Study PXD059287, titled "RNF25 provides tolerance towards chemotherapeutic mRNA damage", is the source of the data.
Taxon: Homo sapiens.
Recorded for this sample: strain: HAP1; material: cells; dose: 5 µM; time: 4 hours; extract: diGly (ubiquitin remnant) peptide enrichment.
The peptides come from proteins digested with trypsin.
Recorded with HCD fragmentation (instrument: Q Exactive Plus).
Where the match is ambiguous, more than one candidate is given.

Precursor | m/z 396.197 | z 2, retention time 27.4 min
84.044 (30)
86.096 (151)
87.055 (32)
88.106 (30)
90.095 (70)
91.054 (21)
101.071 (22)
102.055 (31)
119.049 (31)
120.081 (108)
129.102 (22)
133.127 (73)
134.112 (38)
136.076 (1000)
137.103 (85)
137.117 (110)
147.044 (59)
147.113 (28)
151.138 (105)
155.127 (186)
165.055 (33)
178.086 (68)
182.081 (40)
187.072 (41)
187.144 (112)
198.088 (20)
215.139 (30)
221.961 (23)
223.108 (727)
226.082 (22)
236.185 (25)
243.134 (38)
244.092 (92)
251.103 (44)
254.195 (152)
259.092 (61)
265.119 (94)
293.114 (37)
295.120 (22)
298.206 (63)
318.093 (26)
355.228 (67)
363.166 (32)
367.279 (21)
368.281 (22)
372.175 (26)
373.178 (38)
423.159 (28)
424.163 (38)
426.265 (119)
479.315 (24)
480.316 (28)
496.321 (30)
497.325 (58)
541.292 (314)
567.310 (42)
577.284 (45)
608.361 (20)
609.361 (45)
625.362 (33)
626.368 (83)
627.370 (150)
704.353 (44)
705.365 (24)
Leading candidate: SYDAGFK(+4)
Confidence: confident
Mods: a SILAC label on K7
Molecular formula: C36H46[2H]4N8O12
Share of listed intensity explained: 53%
Cleavages seen: 6 of 6
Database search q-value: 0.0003
Protein match: Pogo transposable element with KRAB domain (POGK, Q9P215)
Location: 199-205
Neutral mass: 790.379 Da
Ions assigned: 120.081 (imm F), 133.127 (y(1)-H2O), 134.112 (y(1)-NH3), 136.076 (imm Y), 151.138 (y(1)), 187.072 (internal DA), 223.108 (a(2)), 244.092 (internal DAG), 251.103 (b(2)), 298.206 (y(2)), 355.228 (y(3)), 426.265 (y(4)), 541.292 (y(5)), 704.353 (y(6))